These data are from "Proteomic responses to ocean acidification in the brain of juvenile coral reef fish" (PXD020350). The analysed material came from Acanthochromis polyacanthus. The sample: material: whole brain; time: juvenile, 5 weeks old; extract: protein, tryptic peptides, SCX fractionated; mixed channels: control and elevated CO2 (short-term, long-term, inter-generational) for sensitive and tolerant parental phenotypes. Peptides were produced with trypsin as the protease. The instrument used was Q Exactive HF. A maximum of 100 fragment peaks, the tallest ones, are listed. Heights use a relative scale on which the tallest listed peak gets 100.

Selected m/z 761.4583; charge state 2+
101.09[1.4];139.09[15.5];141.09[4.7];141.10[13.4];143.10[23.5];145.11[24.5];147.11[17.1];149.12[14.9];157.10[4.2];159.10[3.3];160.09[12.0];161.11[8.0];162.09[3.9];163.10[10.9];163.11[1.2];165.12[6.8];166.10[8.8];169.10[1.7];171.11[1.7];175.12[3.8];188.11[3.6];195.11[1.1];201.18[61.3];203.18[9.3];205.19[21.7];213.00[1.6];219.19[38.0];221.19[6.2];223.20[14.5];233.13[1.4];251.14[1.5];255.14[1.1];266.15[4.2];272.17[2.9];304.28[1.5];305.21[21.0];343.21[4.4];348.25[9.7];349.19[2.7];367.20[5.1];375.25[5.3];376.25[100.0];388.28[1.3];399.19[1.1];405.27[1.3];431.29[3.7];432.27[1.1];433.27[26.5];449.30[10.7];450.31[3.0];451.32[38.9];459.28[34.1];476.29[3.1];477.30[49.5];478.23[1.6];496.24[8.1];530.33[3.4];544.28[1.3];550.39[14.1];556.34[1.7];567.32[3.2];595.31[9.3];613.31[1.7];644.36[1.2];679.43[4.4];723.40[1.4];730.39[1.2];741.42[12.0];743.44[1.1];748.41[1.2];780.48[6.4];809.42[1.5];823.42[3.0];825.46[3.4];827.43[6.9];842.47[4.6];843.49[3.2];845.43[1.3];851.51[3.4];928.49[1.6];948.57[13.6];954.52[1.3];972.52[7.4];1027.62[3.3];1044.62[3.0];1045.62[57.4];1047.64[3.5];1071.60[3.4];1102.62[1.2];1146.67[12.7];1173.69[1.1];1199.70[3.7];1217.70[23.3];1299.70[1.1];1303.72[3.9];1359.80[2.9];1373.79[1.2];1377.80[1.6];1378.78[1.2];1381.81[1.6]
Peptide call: (itraq8)-ATPPATEVK(itraq8)
Certainty: very strong, 99%
Calculated mass: 1520.9024 Da; Matched intensity: 47%; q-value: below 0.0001; From protein: Microtubule-associated protein 1Aa (A0A3Q1ES06); Protein's organism: Acanthochromis polyacanthus; Measured neutral mass: 1520.902 Da
Interpreted peaks: 451.32 -> y1 | 550.39 -> y2 | 679.43 -> y3 | 780.48 -> y4 | 851.51 -> y5 | 948.57 -> y6 | 1045.62 -> y7 | 1146.67 -> y8 | 376.25 -> b1 | 477.30 -> b2 | 843.49 -> b6 | 972.52 -> b7 | 1071.60 -> b8 | 459.28 -> b2-18 | 556.34 -> b3-18 | 954.52 -> b7-18 | 348.25 -> a1 | 449.30 -> a2 | 141.10 -> PA-28 internal | 169.10 -> PA internal | 195.11 -> PP internal | 266.15 -> PPA internal | 367.20 -> TPPA internal | 496.24 -> PPATE internal | 595.31 -> PPATEV internal | 305.21 -> whole tag